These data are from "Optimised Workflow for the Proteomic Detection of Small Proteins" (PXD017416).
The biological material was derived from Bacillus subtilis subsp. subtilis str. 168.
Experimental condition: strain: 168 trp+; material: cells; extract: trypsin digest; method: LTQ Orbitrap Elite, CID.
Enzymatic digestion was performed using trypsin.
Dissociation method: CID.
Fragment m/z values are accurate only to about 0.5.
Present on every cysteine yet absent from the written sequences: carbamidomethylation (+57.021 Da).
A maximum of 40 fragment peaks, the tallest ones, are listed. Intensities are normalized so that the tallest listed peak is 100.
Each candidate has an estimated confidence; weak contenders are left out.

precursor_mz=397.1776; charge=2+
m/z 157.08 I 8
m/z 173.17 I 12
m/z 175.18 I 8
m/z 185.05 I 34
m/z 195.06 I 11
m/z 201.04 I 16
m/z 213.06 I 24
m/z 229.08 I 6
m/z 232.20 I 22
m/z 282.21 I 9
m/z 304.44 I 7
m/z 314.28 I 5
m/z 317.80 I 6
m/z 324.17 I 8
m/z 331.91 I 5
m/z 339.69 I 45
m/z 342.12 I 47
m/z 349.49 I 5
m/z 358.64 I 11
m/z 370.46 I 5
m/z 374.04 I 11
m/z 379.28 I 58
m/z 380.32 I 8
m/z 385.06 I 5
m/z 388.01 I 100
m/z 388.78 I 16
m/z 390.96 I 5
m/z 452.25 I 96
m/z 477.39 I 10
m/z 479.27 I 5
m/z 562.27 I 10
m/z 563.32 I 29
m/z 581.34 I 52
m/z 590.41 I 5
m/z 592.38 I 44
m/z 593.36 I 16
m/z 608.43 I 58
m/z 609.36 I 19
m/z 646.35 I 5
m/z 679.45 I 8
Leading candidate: DPEGYGR
How sure: 95%
PTMs: none | Molecular formula: C33H48N10O13 | Precursor mass error: +0.5 ppm | Backbone bonds with an ion: 5 of 6 | From protein: Phosphopentomutase (drm, P46353) | Protein positions: 296-302 | Taxon: Bacillus subtilis | Precursor neutral mass: 792.341 Da | Residues the ladder does not order: G4-Y5
Peaks accounted for:
m/z 157.08 I 8 (y(1)-H2O)
m/z 173.17 I 12 (n/a)
m/z 175.18 I 8 (y(1))
m/z 185.05 I 34 (a(2))
m/z 195.06 I 11 (b(2)-H2O)
m/z 201.04 I 16 (n/a)
m/z 213.06 I 24 (b(2))
m/z 229.08 I 6 (n/a)
m/z 232.20 I 22 (y(2))
m/z 282.21 I 9 (n/a)
m/z 304.44 I 7 (n/a)
m/z 314.28 I 5 (a(3))
m/z 317.80 I 6 (n/a)
m/z 324.17 I 8 (b(3)-H2O)
m/z 331.91 I 5 (n/a)
m/z 339.69 I 45 (y(6)++)
m/z 342.12 I 47 (b(3))
m/z 349.49 I 5 (n/a)
m/z 358.64 I 11 (n/a)
m/z 370.46 I 5 (n/a)
m/z 374.04 I 11 (n/a)
m/z 379.28 I 58 (n/a)
m/z 380.32 I 8 (n/a)
m/z 385.06 I 5 (n/a)
m/z 388.01 I 100 (precursor-H2O++)
m/z 388.78 I 16 (n/a)
m/z 390.96 I 5 (n/a)
m/z 452.25 I 96 (y(4))
m/z 477.39 I 10 (n/a)
m/z 479.27 I 5 (n/a)
m/z 562.27 I 10 (b(5))
m/z 563.32 I 29 (y(5)-H2O)
m/z 581.34 I 52 (y(5))
m/z 590.41 I 5 (n/a)
m/z 592.38 I 44 (n/a)
m/z 593.36 I 16 (n/a)
m/z 608.43 I 58 (n/a)
m/z 609.36 I 19 (n/a)
m/z 646.35 I 5 (n/a)
m/z 679.45 I 8 (n/a)